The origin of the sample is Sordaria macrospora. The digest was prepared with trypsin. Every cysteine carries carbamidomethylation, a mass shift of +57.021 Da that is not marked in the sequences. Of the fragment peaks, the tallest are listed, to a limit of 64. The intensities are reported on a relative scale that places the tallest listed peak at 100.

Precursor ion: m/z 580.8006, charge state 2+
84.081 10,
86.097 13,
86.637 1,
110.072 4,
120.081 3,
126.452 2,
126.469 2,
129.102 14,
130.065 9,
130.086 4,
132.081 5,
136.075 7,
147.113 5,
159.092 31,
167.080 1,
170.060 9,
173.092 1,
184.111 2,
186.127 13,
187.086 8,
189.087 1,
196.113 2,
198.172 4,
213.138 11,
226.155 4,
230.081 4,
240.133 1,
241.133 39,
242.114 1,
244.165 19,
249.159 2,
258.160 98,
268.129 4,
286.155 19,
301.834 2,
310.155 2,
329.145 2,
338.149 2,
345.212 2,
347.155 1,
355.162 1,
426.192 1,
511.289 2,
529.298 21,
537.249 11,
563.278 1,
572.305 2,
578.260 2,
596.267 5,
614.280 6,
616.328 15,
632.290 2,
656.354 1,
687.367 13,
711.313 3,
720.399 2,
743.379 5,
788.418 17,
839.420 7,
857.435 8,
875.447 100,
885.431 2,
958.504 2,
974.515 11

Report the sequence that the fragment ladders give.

The 2+ precursor at m/z 580.8006 corresponds to a neutral mass of 1159.587 Da.

We read the y series from the C-terminus, starting from water plus a proton (19.018):
y1 147.113: +128.095 = K
y2 244.165: +97.052 = P
y3 345.212: +101.047 = T
y5 529.298: +184.086 = perhaps P + S (order unknown)
y6 616.328: +87.030 = S
y7 687.367: +71.039 = A
y8 788.418: +101.051 = T
y9 875.447: +87.029 = S
y10 974.515: +99.068 = V
Subtract the last y ion from the whole peptide (MH+): 186.08 = W

Reading, N- to C-terminus: WVSTAS[184.086 Da]TPK (unresolved stretches are given as masses).

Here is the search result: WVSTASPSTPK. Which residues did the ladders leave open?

184.086 Da is PS, whose residues add up to 184.085.
The peptide's calculated mass is 1159.587 Da.

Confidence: 99%
Fragment matches:
875.447 y_9
258.160 a_2
159.092 immonium W
529.298 y_5
286.155 b_2
244.165 y_2
788.418 y_8
616.328 y_6
129.102 y_1-H2O
687.367 y_7
974.515 y_10
84.081 immonium K-NH3
857.435 y_9-H2O
147.113 y_1
226.155 y_2-H2O
130.086 y_1-NH3
345.212 y_3
511.289 y_5-H2O
189.087 internal-ST
347.155 internal-STAS
173.092 internal-TA